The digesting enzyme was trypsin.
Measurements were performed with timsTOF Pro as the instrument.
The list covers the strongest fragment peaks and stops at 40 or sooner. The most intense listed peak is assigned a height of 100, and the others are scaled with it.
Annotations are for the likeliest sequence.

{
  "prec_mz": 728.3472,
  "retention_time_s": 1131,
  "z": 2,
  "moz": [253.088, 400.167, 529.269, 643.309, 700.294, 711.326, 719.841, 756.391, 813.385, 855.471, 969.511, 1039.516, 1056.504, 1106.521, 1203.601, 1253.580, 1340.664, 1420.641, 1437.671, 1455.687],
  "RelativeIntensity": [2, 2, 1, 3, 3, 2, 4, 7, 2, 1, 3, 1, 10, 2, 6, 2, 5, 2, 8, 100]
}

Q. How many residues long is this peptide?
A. 13 amino acid residues.

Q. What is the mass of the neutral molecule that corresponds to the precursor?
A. First m/z − 1.00728, then × 2: 1454.680 Da.

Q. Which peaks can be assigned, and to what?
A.
253.09 → b2+
400.17 → b3+
529.27 → y5+
643.31 → y6+
700.29 → b6+
719.84 → precursor-NH3++
756.39 → y7+
813.39 → b7+
855.47 → y8+
969.51 → y9+
1039.52 → y10-NH3+
1203.60 → y11+
1340.66 → y12+
1455.69 → precursor+

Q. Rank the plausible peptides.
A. DHFSNVLNEPAGR
Est. probability: 99%
Alternatives: none close

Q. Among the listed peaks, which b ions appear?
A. b2, b3, b6 and b7.

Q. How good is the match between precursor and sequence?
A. From the calculated m/z, 728.3524, an error of -7.1 ppm follows.